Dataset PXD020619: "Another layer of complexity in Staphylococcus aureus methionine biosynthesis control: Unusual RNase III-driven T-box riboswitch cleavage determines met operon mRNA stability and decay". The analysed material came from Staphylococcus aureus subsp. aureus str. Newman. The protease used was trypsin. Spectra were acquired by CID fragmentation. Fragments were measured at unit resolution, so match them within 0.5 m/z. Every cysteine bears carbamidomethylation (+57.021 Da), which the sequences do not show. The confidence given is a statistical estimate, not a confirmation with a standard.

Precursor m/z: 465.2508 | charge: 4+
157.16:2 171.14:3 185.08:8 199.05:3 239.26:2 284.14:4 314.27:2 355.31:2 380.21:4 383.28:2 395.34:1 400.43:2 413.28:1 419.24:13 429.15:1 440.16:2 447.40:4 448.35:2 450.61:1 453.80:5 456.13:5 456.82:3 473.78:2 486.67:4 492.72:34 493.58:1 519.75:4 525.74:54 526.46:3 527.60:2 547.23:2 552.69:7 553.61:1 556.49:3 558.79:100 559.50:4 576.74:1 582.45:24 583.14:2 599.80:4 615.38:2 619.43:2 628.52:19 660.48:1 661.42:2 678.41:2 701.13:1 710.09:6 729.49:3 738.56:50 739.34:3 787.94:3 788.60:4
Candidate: IAVVGYGSQGHAHAQNLK(+8) [confident, 99%]
Modifications: a heavy SILAC label on K18
Formula: C75[13C]6H128N24[15N]2O24
Calculated mass: 1856.9737 Da
Protein: Ketol-acid reductoisomerase (NADP(+)) (ilvC, A6QIQ2)
Protein positions: 20-37
Species: Staphylococcus aureus
Order not shown by the fragments: Q9-K18
Fragment ions:
* 556.49 = y10++
* 599.80 = y11++
* 628.52 = y12++
* 419.24 = y12+++
* 710.09 = y13++
* 738.56 = y14++
* 787.94 = y15++
* 525.74 = y15+++
* 558.79 = y16+++
* 582.45 = y17+++
* 185.08 = b2
* 284.14 = b3
* 383.28 = b4
* 157.16 = a2
* 492.72 = y9++ or y14+++